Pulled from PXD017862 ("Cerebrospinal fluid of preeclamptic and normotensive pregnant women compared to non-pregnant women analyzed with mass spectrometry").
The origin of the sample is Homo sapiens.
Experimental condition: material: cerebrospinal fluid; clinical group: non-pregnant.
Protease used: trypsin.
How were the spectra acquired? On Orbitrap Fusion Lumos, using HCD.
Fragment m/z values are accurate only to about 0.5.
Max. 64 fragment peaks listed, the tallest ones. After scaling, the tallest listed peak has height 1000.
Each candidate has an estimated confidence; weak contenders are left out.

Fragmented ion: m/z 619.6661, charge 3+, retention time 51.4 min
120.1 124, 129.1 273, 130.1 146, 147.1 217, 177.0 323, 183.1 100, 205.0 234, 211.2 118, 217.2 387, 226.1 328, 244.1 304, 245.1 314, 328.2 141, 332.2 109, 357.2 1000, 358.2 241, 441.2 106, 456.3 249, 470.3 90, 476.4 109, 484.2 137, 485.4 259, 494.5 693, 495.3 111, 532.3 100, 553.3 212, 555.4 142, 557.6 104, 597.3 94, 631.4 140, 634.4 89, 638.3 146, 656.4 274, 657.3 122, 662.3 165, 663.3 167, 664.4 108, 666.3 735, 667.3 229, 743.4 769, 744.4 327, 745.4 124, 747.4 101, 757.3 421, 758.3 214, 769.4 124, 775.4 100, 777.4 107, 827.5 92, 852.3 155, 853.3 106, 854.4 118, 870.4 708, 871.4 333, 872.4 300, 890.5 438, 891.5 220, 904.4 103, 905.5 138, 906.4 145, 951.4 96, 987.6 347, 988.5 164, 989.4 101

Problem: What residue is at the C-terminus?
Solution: K = lysine.

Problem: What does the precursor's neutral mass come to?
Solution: In daltons, 1855.976, from (m/z − 1.00728) × 3.

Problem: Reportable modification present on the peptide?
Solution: No.

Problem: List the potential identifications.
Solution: TCPKPDDLPFSTVVPLK
Estimated probability: 99%
Alternative assignments: none

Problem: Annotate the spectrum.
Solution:
* 147.1 = y1
* 357.2 = y3
* 456.3 = y4
* 555.4 = y5
* 656.4 = y6
* 743.4 = y7
* 890.5 = y8
* 987.6 = y9
* 494.5 = y9(2+)
* 666.3 = y12(2+)
* 205.0 = b2
* 757.3 = b7
* 870.4 = b8
* 484.2 = b9(2+)
* 557.6 = b10(2+)
* 129.1 = y1-H2O
* 852.3 = b8-H2O
* 177.0 = a2
* 120.1 = immonium F
* 358.2 = y3 13C
* 657.3 = y6 13C
* 744.4 = y7 13C
* 758.3 = b7 13C
* 853.3 = b8-H2O 13C
* 871.4 = b8 13C
* 891.5 = y8 13C
* 988.5 = y9 13C

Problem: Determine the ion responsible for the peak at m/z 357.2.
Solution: Identity of m/z 357.2: y3 - the last 3 residues (PLK), charge 1+.

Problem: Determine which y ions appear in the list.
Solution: y1, y3, y4, y5, y6, y7, y8, y9 and y12.